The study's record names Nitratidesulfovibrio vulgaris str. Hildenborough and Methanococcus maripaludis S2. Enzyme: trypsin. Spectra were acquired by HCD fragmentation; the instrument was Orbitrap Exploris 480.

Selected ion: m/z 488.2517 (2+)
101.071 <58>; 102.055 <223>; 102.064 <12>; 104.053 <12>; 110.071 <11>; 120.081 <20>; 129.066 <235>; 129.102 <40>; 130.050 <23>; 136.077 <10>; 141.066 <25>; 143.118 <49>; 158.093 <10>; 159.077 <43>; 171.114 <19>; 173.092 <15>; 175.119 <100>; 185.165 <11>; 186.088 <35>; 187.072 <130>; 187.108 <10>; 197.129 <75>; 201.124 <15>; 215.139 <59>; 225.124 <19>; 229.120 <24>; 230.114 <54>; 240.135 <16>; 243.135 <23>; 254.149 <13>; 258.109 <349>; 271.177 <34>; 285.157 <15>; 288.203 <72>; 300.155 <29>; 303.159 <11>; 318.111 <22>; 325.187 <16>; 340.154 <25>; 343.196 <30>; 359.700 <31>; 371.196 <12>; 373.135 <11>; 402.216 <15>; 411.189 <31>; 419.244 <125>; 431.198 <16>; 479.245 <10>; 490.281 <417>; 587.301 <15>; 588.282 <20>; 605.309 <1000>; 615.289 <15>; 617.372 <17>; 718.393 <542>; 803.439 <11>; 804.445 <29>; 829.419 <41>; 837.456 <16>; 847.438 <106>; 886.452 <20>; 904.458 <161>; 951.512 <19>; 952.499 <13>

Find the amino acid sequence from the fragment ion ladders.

The precursor m/z of 488.2517 at charge 2+ translates to a neutral mass of 974.489 Da.

y ladder, starting at 19.018 for water plus a proton, read from the C-terminus:
y1 175.119: +156.101 = R
y2 288.203: +113.084 = L/I
y3 419.244: +131.041 = M
y4 490.281: +71.037 = A
y5 605.309: +115.028 = D
y6 718.393: +113.084 = L/I
y7 847.438: +129.045 = E
y8 904.458: +57.020 = G
The gap from the last y ion to the whole peptide (MH+) is 71.04, which corresponds to A

Stepping through the b ions from the N-terminus, beginning from a proton (1.007):
b? 129.066: +128.059 = possibly Q, or A + G
b? 258.109: +129.043 = E
b? 371.196: +113.087 = L/I

Peptide: AGEIDAMIR | calculated mass: 974.486 Da. Telling L from I takes more than these masses.

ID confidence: 99%
Fragment assignments: 175.12 = y1+ +R; 288.20 = y2+ +I; 419.24 = y3+ +M; 490.28 = y4+ +A; 605.31 = y5+ +D; 303.16 = y5++; 718.39 = y6+ +I; 359.70 = y6++; 847.44 = y7+ +E; 904.46 = y8+ +G; 129.07 = b2+ +AG; 258.11 = b3+ +E; 371.20 = b4+ +I; 158.09 = y1-NH3+; 271.18 = y2-NH3+; 402.22 = y3-NH3+; 587.30 = y5-H2O+; 588.28 = y5-NH3+; 829.42 = y7-H2O+; 886.45 = y8-H2O+; 101.07 = a2+; 230.11 = a3+; 343.20 = a4+; 479.25 = precursor-H2O++; 159.08 = GE-CO internal; 187.07 = GE internal; 201.12 = ID-CO internal; 215.14 = EI-CO internal; 225.12 = EI-H2O internal; 229.12 = ID internal; 243.14 = EI internal; 300.16 = GEI internal; 318.11 = DAM internal; 431.20 = IDAM internal; 102.06 = immonium E; 104.05 = immonium M